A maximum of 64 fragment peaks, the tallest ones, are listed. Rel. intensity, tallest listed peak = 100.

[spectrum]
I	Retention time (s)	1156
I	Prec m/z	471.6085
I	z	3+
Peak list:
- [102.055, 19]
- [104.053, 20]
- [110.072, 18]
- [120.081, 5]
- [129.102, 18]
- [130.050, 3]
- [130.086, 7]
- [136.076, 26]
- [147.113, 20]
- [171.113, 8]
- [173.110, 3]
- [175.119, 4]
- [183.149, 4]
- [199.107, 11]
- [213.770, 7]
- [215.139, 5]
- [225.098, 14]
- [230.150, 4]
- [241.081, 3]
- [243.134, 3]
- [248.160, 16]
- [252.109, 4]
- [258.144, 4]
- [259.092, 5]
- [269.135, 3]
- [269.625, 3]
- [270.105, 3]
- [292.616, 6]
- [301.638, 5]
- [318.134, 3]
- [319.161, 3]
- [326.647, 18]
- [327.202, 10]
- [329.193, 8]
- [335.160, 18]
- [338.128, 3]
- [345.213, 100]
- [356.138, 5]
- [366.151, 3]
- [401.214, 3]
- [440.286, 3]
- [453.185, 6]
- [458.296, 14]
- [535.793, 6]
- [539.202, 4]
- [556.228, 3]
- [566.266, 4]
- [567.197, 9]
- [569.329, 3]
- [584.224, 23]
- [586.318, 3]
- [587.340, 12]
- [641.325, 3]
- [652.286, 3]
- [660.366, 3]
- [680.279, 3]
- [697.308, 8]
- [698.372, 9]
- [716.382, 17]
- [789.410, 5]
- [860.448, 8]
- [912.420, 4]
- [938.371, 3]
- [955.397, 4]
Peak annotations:
m/z 102.055: E immonium
m/z 129.102: y1-18
m/z 130.086: y1-17
m/z 147.113: y1
m/z 401.214: y3-17
m/z 440.286: b4
m/z 535.793: y9^2
m/z 586.318: y10^2
m/z 660.366: y5
m/z 789.410: y6
m/z 860.448: y7
ID: KITPIAEEIRDK
Confidence in the match: probable, 90%
Modifications: none | Chemical formula: C62H109N17O20 | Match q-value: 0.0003 | Protein: Apolipoprotein A-I L homeolog precursor (apoa1.L, Q7ZYS5) | Species: Xenopus laevis | Residues whose order the peaks leave open: K1-I2, E8-D11
Likely co-fragmented peptide: MSHNNLEEIPTK (3+, m/z 471.57): y2 248.160, y3 345.213, b3 356.138, y4 458.296, b5 584.224, y5 587.340, b6 697.308, y6 716.382, b8 955.397

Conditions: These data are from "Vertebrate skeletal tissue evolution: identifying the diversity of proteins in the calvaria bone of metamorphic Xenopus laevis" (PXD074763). The sample was obtained from Xenopus laevis. Sample details: material: calvaria bone (frontoparietal); time: stage NF60 (metamorphic tadpole). Digestion of the proteins employed trypsin. Fragment spectra were generated by HCD and measured on Q Exactive HF-X.